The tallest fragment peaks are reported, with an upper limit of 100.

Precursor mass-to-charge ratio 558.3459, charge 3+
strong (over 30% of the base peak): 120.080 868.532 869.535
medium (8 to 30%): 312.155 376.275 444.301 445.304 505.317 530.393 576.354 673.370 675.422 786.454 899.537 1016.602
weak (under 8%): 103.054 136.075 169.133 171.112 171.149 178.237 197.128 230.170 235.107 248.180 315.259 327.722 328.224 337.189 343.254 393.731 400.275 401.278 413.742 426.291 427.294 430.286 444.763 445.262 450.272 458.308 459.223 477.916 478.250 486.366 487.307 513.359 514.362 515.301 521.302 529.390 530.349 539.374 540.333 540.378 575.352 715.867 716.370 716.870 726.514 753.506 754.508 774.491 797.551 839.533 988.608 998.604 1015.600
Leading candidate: [TMT6plex]-SLQDLLVVAEK[TMT6plex]
Estimated confidence: very likely
Alternatives: [TMT6plex]-LSQDLLVVAEK[TMT6plex] (long shot)
Molecular formula: C70[13C]8H135N15[15N]2O22
Precursor error: -1.1 ppm
Bonds covered: 8 of 10
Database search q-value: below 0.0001
Neutral mass: 1672.016 Da
Order taken from the database: S1-L2, Q3-D4
Fragment ions for the leading candidate:
y1	376.275
y2	505.317
y3	576.354
y4	675.422
y5	774.491
b2	430.286
b4	673.370
b5	786.454
b6	899.537
b7	998.604
y2-H2O	487.307
b3-H2O	540.333
a3	530.349
whole tag	230.170

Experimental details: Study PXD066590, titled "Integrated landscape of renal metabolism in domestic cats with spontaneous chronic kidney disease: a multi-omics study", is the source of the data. The origin of the sample is Felis catus. Conditions of this sample: material: kidney cortex. Proteolysis was carried out with trypsin. Instrument of acquisition: Orbitrap Fusion Lumos.